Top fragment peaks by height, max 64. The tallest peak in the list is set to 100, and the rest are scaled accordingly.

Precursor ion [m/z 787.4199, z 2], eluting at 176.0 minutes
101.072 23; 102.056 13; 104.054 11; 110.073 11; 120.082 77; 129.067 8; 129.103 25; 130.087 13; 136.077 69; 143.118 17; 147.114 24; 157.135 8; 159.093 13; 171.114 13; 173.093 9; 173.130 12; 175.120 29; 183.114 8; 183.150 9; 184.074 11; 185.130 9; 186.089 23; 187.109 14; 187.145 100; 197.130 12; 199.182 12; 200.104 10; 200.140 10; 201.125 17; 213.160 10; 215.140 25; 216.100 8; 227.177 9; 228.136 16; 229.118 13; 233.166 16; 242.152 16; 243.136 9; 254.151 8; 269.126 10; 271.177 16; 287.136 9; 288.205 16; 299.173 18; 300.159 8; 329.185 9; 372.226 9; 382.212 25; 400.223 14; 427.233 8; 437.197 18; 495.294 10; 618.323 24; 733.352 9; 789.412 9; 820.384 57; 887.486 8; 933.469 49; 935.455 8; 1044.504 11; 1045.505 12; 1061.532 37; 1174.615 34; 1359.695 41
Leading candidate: TIGGALQISDNSELR
ID confidence: confident, 99%
Modified residues: none; Bonds covered: 10 of 14; Protein: Ecm33p (ECM33, A0A1D8PCY4); Protein positions: 276-290; Order not fixed by the main ion series: T1-I2, N11-E13
What each peak is: a2 at 187.145, y7 at 820.384, y8 at 933.469, y13 at 1359.695, y9 at 1061.532, y10 at 1174.615, y1 at 175.120, b5-H2O at 382.212, b2 at 215.140, y5 at 618.323, immonium Q at 101.072, internal-GGA at 186.089, internal-IGGA at 299.173, internal-IG-CO at 143.118, internal-IS at 201.125, y2-NH3 at 271.177, internal-LQ at 242.152, internal-IGG at 228.136, y2 at 288.205, b5 at 400.223, immonium E at 102.056, internal-IG at 171.114, b2-H2O at 197.130, internal-IS-CO at 173.130, y9-NH3 iso1 at 1045.505, y9-NH3 at 1044.504, b6-H2O at 495.294, internal-EL at 243.136, internal-AL at 185.130, a5 at 372.226, b4 at 329.185, y6 at 733.352, internal-IS-H2O at 183.114, b3-H2O at 254.151, internal-GA at 129.067, internal-AL-CO at 157.135

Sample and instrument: The sample comes from Candida albicans. The study examines how loss of the main mitochondrial RNA-degrading complex (mtEXO) changes the mitochondrial proteome of Candida albicans. Proteins from mitochondria isolated from mutant and control strains were compared by LC-MS/MS. Proteins were proteolysed with trypsin. Fragmentation was carried out by HCD, with LTQ Orbitrap Elite as the instrument.